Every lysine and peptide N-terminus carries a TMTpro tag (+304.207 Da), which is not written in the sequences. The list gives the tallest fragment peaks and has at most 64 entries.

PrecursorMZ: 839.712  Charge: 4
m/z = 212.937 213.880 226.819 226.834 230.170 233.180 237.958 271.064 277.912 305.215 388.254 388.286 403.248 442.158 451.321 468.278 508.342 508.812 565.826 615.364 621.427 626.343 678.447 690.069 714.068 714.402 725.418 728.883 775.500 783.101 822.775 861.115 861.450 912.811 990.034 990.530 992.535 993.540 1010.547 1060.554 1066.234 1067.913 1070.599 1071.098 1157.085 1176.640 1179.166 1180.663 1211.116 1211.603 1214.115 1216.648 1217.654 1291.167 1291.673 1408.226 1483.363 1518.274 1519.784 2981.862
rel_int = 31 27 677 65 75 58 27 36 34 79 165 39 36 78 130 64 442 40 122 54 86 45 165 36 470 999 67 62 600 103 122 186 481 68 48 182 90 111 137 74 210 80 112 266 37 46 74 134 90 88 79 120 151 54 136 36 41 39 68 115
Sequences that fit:
1. YASVLGDDRKPLTDPNDDPGLGK, probability 99%
Calculated monoisotopic mass: 3354.8241 Da
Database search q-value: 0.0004
Organism: Bdellovibrio bacteriovorus
Stretches of unproven order: A2-S3, L5-D7, D8-D14, P15-D17
Ions assigned:
305.22: cleaved tag
388.25: y5 2+
442.16: int DPND
451.32: y1
468.28: b1
508.34: y2
621.43: y3
626.34: b3
678.45: y4
714.07: b14 3+
714.40: b14 3+ iso1
725.42: b4
775.50: y5
822.78: b17 3+
861.12: b18 3+
861.45: b18 3+ iso1
992.54: b7-H2O
993.54: b7-H2O iso1
1010.55: b7
1070.60: b14 2+
1071.10: b14 2+ iso1
1216.65: y9
1217.65: y9 iso1
1291.17: b18 2+
1291.67: b18 2+ iso1

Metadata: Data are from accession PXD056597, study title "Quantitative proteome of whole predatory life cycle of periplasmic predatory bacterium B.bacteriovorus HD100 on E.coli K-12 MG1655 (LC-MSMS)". The material is from Bdellovibrio bacteriovorus HD100. Sample details: strain: HD100 and K-12 MG1655; material: cell pellet; genotype: wild type; medium: Ca/HEPES buffer. The digestion used trypsin. Mass spectrometer: Orbitrap Fusion Lumos.